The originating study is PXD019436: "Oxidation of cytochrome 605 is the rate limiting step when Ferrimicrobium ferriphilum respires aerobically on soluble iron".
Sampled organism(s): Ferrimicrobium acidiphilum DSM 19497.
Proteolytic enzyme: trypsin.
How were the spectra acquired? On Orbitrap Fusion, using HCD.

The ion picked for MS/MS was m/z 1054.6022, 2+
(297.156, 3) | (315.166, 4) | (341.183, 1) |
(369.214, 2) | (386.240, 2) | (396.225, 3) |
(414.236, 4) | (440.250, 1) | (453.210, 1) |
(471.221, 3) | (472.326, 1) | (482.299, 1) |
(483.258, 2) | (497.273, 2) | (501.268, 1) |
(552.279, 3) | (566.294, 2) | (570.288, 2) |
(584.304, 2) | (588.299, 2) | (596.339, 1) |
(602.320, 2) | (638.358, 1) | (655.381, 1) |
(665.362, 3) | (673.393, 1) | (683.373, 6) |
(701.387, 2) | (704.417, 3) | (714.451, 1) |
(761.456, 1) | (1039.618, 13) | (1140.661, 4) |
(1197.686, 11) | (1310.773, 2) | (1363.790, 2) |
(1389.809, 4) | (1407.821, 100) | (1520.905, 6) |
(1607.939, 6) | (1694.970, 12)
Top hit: SAVGVSSLPLGTPVEIEAILR - 0.99
Modifications: none
Matched intensity: 87%
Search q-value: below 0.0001
From protein: Putative endoribonuclease L-PSP (FEAC_12570, A0A0D8FUH2)
Residues: 130-150
Protein's organism: Ferrimicrobium acidiphilum
Residues whose order the peaks leave open: S1-G4, P13-E15, I16-E17, A18-R21
Explained peaks:
b4-H2O: 297.156
b4: 315.166
internal PLGT: 369.214
a5: 386.240
b5-H2O: 396.225
b5: 414.236
y4: 472.326
b6-H2O: 483.258
b6: 501.268
b7-H2O: 570.288
b7: 588.299
a8: 673.393
b8-H2O: 683.373
b8: 701.387
y13^2: 704.417
y6: 714.451
y9: 1039.618
y10: 1140.661
y11: 1197.686
y12: 1310.773
y13-H2O: 1389.809
y13: 1407.821
y14: 1520.905
y15: 1607.939
y16: 1694.970